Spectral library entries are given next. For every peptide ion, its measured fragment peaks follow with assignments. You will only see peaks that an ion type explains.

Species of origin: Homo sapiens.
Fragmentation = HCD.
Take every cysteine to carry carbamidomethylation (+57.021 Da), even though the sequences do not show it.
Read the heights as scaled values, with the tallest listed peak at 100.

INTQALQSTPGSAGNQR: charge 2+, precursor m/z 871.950
  175.120|6 [y1]
  228.136|5 [b2]
  415.193|5 [internal NTQA]
  457.244|5 [b4]
  474.245|11 [y4]
  510.274|4 [b5-H2O]
  511.258|7 [b5-NH3]
  528.281|18 [b5]
  545.283|7 [y5]
  623.355|5 [b6-H2O]
  624.342|8 [b6-NH3]
  632.316|4 [y6]
  641.366|12 [b6]
  751.417|4 [b7-H2O]
  752.402|6 [b7-NH3]
  758.381|9 [y15(2+)]
  769.431|13 [b7]
  786.390|100 [y8]
  856.464|6 [b8]
  887.437|27 [y9]
  939.491|13 [b9-H2O]
  957.507|11 [b9]
  974.471|37 [y10]
  1085.509|4 [y11-NH3]
  1102.529|30 [y11]
  1215.617|18 [y12]
  1269.653|3 [b13]
  1286.653|13 [y13]
Chance of being right: 0.99

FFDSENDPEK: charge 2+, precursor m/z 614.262
  102.055|3 [immonium E]
  120.081|100 [immonium F]
  129.102|9 [y1-H2O]
  130.086|4 [y1-NH3]
  147.113|10 [y1]
  199.108|3 [internal PE-CO]
  217.081|4 [internal SE]
  227.104|3 [internal PE]
  258.144|3 [y2-H2O]
  267.149|39 [a2]
  295.144|4 [b2]
  373.208|24 [y3]
  488.236|4 [y4]
  602.275|8 [y5]
  731.320|3 [y6]
  818.350|16 [y7]
  915.371|3 [y8-H2O]
  933.379|45 [y8]
  1080.438|8 [y9]
Chance of being right: 0.99

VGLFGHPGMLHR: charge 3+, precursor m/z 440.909
  110.073|25 [immonium H]
  120.082|22 [immonium F]
  129.103|20 [a2]
  143.119|13 [internal GL-CO]
  157.098|28 [b2]
  167.094|7 [internal GH-CO]
  171.114|22 [internal GL]
  175.120|24 [y1]
  195.089|19 [internal GH]
  270.183|7 [b3]
  342.158|23 [internal FGH]
  355.695|16 [y6(2+)]
  388.877|7 [y10(3+)]
  424.224|13 [y7(2+)]
  452.735|24 [y8(2+)]
  526.270|63 [y9(2+)]
  582.813|36 [y10(2+)]
  710.381|100 [y6]
  904.460|8 [y8]
Chance of being right: 0.99

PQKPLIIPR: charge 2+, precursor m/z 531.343
  175.118|11 [y1]
  198.124|7 [a2]
  211.143|2 [internal PL]
  226.118|31 [b2]
  272.171|5 [y2]
  324.229|2 [internal PLI]
  337.186|3 [b3-NH3]
  354.212|6 [b3]
  385.253|2 [y3]
  418.787|7 [y7(2+)]
  498.342|3 [y4]
  611.423|5 [y5]
  708.473|100 [y6]
  836.568|26 [y7]
  964.631|2 [y8]
Chance of being right: 0.99

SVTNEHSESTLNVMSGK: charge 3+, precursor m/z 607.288
  110.072|25 [immonium H]
  129.102|52 [y1-H2O]
  130.086|13 [y1-NH3]
  147.113|22 [y1]
  159.113|100 [a2]
  186.124|8 [y2-H2O]
  187.108|21 [b2]
  204.134|9 [y2]
  291.166|18 [y3]
  422.208|16 [y4]
  635.319|14 [y6]
  636.311|7 [y12-H2O(2+)]
  645.311|7 [y12(2+)]
  817.377|26 [y15(2+)]
  1152.552|9 [y11]
Chance of being right: 0.99

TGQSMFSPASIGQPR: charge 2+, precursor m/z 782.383
  159.077|4 [b2]
  272.172|15 [y2]
  287.136|21 [b3]
  356.156|11 [b4-H2O]
  374.167|15 [b4]
  457.252|17 [y4]
  487.196|11 [b5-H2O]
  570.334|5 [y5]
  634.265|5 [b6-H2O]
  652.268|4 [b6]
  657.366|10 [y6]
  728.410|5 [y7]
  739.305|3 [b7]
  773.372|3 [p-H2O(2+)]
  773.881|4 [p-NH3(2+)]
  825.459|100 [y8]
  912.493|89 [y9]
  1041.541|5 [y10-H2O]
  1059.561|79 [y10]
  1190.606|28 [y11]
  1277.634|30 [y12]
Chance of being right: 0.99